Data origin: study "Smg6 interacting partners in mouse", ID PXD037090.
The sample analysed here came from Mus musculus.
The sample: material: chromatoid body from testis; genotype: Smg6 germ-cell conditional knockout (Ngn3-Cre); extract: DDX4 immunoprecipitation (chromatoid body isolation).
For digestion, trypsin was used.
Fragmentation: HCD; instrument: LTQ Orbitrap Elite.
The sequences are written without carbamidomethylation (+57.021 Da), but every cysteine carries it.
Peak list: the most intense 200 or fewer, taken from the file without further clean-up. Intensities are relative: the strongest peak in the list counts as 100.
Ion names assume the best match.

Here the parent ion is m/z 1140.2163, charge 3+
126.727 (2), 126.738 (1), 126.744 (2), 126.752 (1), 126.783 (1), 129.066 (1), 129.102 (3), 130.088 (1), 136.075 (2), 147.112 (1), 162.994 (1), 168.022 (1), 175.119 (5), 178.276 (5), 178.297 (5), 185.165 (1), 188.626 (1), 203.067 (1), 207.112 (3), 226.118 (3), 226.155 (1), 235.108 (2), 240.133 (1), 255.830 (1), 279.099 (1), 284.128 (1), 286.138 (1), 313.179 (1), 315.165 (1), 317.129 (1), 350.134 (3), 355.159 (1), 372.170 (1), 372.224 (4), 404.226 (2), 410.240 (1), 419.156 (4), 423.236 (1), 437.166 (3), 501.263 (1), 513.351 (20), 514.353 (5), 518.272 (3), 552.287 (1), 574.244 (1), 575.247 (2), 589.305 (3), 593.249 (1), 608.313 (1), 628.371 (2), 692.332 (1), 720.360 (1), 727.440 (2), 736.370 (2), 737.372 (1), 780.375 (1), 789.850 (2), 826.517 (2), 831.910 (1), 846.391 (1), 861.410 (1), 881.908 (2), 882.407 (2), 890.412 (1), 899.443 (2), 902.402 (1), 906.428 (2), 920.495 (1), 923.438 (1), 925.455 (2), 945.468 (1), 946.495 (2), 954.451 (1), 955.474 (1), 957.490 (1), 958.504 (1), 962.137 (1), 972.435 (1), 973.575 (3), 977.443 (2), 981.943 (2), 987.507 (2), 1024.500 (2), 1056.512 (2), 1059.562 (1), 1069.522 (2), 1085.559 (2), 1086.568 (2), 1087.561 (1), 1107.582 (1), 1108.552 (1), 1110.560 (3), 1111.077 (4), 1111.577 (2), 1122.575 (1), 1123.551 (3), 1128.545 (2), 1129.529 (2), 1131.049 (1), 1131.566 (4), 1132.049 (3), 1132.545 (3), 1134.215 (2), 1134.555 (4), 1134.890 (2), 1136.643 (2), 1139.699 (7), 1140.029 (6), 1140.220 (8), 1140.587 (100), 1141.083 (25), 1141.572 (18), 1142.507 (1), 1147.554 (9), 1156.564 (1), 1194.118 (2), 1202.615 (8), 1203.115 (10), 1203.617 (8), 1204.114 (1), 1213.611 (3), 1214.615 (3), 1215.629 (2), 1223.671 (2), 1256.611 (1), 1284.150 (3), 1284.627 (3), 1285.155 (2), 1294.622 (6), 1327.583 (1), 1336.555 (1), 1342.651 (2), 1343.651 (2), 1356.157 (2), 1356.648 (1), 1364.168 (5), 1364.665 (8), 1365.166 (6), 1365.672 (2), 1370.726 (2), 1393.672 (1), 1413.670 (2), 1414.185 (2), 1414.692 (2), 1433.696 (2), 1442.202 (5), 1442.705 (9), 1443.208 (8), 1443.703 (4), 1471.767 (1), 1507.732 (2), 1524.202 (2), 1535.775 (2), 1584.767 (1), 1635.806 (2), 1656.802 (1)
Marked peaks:
175.119 → y1
513.351 → y4
628.371 → y5
727.440 → y6
826.517 → y7
973.575 → y8
1136.643 → y9
1223.671 → y10
1370.726 → y11
1471.767 → y12
1110.560 → y18²⁺
1202.615 → y20²⁺
1284.150 → y21²⁺
1364.168 → y22²⁺
1413.670 → y23²⁺
1442.202 → y24²⁺
235.108 → b2
350.134 → b3
437.166 → b4
593.249 → b6
692.332 → b7
1194.118 → y20-NH3²⁺
1433.696 → y24-NH3²⁺
419.156 → b4-H2O
575.247 → b6-H2O
207.112 → a2
1134.215 → parent-H2O³⁺
1134.555 → parent-NH3³⁺
1140.220 → parent³⁺
317.129 → internal GVC
410.240 → internal PSPK
136.075 → imm. Y
514.353 → y4+i
1134.890 → parent-NH3³⁺+i
1203.115 → y20²⁺+i
1203.617 → y20²⁺+2i
1204.114 → y20²⁺+3i
1364.665 → y22²⁺+i
1365.166 → y22²⁺+2i
1365.672 → y22²⁺+3i
1442.705 → y24²⁺+i
1443.208 → y24²⁺+2i
1443.703 → y24²⁺+3i
Peptide candidates: {"AYDSVGVCYPSPKEHEQTFSYFVVDPIKR": "very high, 99%"}
Modified residues: only the fixed ones
Chemical formula: C156H228N38O47S
Monoisotopic mass: 3417.6340 Da
Precursor error: -2.0 ppm
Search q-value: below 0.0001
Source protein: Cilia- and flagella-associated protein 300 (Cfap300, Q8CC70)
Taxon: Mus musculus
Observed mass: 3417.627 Da
Order not shown by the fragments: A1-Y2, P10-S11, P12-Q17, P26-K28